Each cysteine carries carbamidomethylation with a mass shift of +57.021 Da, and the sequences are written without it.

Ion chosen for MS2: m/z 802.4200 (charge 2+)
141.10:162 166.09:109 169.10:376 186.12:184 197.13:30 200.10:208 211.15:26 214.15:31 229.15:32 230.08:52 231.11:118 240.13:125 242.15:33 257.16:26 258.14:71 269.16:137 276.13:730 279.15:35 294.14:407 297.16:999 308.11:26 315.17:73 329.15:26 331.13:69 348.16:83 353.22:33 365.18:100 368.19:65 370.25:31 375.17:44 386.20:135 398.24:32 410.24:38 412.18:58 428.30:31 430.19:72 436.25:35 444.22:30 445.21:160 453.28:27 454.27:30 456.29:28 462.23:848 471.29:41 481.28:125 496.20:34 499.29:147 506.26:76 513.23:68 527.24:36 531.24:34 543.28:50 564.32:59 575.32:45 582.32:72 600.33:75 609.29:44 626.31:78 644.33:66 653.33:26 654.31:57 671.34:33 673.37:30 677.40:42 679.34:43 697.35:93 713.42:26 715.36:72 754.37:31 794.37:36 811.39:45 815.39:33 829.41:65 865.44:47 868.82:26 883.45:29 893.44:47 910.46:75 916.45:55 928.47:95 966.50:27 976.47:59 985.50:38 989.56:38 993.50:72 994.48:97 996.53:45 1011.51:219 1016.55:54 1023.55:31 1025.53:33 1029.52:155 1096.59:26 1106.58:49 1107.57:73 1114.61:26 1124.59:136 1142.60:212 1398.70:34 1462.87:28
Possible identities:
1. EKQITDNVTIPAQF (confident)
Modified residues: none | Monoisotopic mass: 1602.8253 Da | Mass error: +0.1 ppm | Intensity explained: 72% | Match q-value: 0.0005 | Source protein: K Homology domain-containing protein (vgln-1, Q17832) | Protein's organism: Caenorhabditis elegans | Neutral mass: 1602.825 Da | Residues the ladder does not order: E1-K2
Annotation:
internal PA-CO: 141.10
y1: 166.09
internal PA: 169.10
internal AQ: 200.10
internal IP: 211.15
internal QI-CO: 214.15
internal DN: 230.08
b2-H2O: 240.13
internal QI: 242.15
internal KQ: 257.16
b2: 258.14
y2-H2O: 276.13
y2: 294.14
internal PAQ: 297.16
internal NVT: 315.17
internal DNV: 329.15
internal TDN: 331.13
y3-NH3: 348.16
y3: 365.18
b3-H2O: 368.19
internal KQI: 370.25
b3: 386.20
internal IPAQ: 410.24
internal TDNV: 430.19
y4-H2O: 444.22
y4-NH3: 445.21
y4: 462.23
a4: 471.29
b4-H2O: 481.28
b4: 499.29
b9-H2O²⁺: 506.26
y5: 575.32
b5-H2O: 582.32
b5: 600.33
b6-H2O: 697.35
b6: 715.36
b7-H2O: 811.39
b7: 829.41
b8-H2O: 910.46
b8: 928.47
b9-H2O: 1011.51
b9: 1029.52
a10: 1114.61
b10-H2O: 1124.59
b10: 1142.60

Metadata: The sample was prepared from Caenorhabditis elegans. Conditions of this sample: strain: syp-4::ha(ie29); gfp::cosa-1(meIs8); genotype: HA-tagged SYP-4, GFP-tagged COSA-1; material: meiotic nuclei from germline; time: young adult (48 hours after L1); medium: peptone-enriched nematode growth medium with E. coli OP50; treatment: bait: anti-HA antibody (SYP-4::HA); extract: anti-HA immunoprecipitation, in-gel digestion. Protease for the digest: chymotrypsin.